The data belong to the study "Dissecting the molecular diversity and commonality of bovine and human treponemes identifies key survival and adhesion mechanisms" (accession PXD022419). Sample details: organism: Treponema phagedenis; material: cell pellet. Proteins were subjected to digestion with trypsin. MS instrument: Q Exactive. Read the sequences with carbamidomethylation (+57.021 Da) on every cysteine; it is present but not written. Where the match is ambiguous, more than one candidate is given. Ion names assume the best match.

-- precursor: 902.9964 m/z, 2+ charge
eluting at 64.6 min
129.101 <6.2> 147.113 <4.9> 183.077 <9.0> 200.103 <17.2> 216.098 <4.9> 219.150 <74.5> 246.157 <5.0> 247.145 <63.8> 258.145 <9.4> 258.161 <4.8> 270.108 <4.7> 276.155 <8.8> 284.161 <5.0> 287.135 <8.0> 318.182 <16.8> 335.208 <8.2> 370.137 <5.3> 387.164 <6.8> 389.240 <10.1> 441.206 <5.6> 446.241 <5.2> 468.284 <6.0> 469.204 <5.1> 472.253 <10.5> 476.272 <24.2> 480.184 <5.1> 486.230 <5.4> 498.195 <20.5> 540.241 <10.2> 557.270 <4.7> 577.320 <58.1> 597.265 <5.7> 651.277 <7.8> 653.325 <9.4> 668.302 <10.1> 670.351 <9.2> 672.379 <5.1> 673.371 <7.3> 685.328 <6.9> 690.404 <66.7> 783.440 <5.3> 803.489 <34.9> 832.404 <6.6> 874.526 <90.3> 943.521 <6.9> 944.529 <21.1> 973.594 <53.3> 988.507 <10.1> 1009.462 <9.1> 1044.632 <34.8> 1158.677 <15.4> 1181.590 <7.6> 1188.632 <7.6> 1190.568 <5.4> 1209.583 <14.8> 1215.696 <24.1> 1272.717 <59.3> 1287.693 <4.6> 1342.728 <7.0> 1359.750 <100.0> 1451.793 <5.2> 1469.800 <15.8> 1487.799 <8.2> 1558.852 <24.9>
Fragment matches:
147.113	y1
276.155	y2
389.240	y3
476.272	y4
577.320	y5
690.404	y6
803.489	y7
874.526	y8
973.594	y9
1044.632	y10
1158.677	y11
1215.696	y12
1272.717	y13
1359.750	y14
1487.799	y15
1558.852	y16
247.145	b2
318.182	b3
446.241	b4
129.101	y1-H2O
258.145	y2-H2O
673.371	y6-NH3
1342.728	y14-NH3
1469.800	y15-H2O
219.150	a2
200.103	internal AQ
216.098	internal QS
287.135	internal AQS
Peptide candidates:
1) FVAQSGGNAVAIITSLEK (confidence 99%)
Modifications: none | Molecular formula: C80H133N21O26 | Calculated monoisotopic mass: 1803.9731 Da | Error: +2.9 ppm | Cleavages seen: 16 of 17 | Protein match: Carbamate kinase (yqeA, A0A0B7GV03) | Protein positions: 280-297 | Measured neutral mass: 1803.978 Da | Order taken from the database: F1-V2